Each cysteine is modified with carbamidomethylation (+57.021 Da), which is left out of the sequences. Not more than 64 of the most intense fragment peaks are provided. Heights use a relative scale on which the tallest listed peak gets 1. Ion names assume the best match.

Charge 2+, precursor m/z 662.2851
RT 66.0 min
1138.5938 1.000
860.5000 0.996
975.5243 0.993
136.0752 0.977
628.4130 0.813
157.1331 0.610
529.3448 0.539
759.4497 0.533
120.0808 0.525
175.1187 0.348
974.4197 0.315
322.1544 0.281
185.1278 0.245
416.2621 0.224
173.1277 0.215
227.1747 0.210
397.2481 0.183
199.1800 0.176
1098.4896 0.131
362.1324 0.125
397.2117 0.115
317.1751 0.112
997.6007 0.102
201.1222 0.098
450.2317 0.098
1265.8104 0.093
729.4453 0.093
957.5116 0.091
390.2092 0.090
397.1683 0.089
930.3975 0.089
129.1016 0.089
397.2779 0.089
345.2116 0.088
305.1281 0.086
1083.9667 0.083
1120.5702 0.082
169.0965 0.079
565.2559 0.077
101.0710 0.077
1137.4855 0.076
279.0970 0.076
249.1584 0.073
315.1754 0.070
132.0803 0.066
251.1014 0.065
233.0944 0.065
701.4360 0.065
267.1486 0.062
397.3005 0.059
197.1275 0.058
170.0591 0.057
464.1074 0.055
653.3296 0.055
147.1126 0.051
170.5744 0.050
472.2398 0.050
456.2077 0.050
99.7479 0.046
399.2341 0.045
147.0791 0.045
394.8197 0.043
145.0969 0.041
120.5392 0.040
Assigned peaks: imm(F) at 120.0808, imm(Y) at 136.0752, y1 at 175.1187, a2 at 322.1544, y4 at 450.2317, y5 at 565.2559, y8 at 974.4197, y9 at 1137.4855
Potential peptides:
* WYFFDDSSTR (0.99)
Molecular formula: C62H78N14O19; Calculated mass: 1322.5568 Da; Share of listed intensity explained: 21%; Source protein: Ubiquitin carboxyl-terminal hydrolase (A0A3Q0KLB4); Residues: 822-831; Precursor neutral mass: 1322.556 Da; Stretches of unproven order: F3-D5, S7-T9
Another precursor seems to contribute: ALYDTMVIAGLR, charge 2, m/z 661.86; its peaks: b2 at 185.1278, y4 at 416.2621, y5 at 529.3448, y6 at 628.4130, y7 at 759.4497, y8 at 860.5000, y9 at 975.5243, y10 at 1138.5938

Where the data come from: In terms of species, the sample is from Schistosoma mansoni. Conditions of this sample: material: esophageal fragment of adult worm; time: adult, 45 days after mouse infection. Digested with trypsin. Instrument for these spectra: Q Exactive HF.